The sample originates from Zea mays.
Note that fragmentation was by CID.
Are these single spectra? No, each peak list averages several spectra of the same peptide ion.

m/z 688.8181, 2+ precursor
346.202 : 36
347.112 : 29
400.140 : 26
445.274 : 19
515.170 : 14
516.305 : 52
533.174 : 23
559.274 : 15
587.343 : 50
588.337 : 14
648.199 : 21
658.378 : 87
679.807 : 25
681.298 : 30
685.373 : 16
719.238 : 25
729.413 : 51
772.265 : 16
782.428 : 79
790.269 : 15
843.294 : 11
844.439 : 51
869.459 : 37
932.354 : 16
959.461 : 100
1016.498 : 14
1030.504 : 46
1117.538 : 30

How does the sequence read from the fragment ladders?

Neutral mass 1375.622 Da (precursor m/z 688.8181, 2+).

From the C-terminus, the y series, with water plus one proton (19.018) as its origin:
y? 346.202: +327.184 = an unread stretch
y? 445.274: +99.072 = V
y? 516.305: +71.031 = A
y? 587.343: +71.038 = A
y? 658.378: +71.035 = A
y? 729.413: +71.035 = A
y? 844.439: +115.026 = D
y? 959.461: +115.022 = D
y? 1030.504: +71.043 = A
y? 1117.538: +87.034 = S
Between the last y ion and the whole peptide (MH+): 259.09 = a mass that would fit C + R, or M + Q

b ladder, starting at 1.007 for a proton, read from the N-terminus:
b? 347.112: +346.105 = an unread stretch
b? 533.174: +186.062 = a mass that would fit W, or A + D, or E + G
b? 648.199: +115.025 = D
b? 719.238: +71.039 = A
b? 790.269: +71.031 = A
b? 932.354: +142.085 = a mass that would fit A + A

Partial sequence: {259.09}SADDAAAAV{327.184}.

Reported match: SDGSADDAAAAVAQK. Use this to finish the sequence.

- SDG: calculated 259.080, observed 259.09
- AQK: calculated 327.191, observed 327.184
The whole peptide comes to 1375.622 Da, against 1375.622 measured.

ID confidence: 99%
Marked peaks: 346.202 (y3) | 347.112 (b4) | 400.140 (b5-H2O) | 445.274 (y4) | 515.170 (b6-H2O) | 516.305 (y5) | 533.174 (b6) | 559.274 (y12++) | 587.343 (y6) | 588.337 (y6 M+1) | 648.199 (b7) | 658.378 (y7) | 679.807 (p-H2O++) | 719.238 (b8) | 729.413 (y8) | 772.265 (b9-H2O) | 790.269 (b9) | 843.294 (b10-H2O) | 844.439 (y9) | 932.354 (b11) | 959.461 (y10) | 1030.504 (y11) | 1117.538 (y12)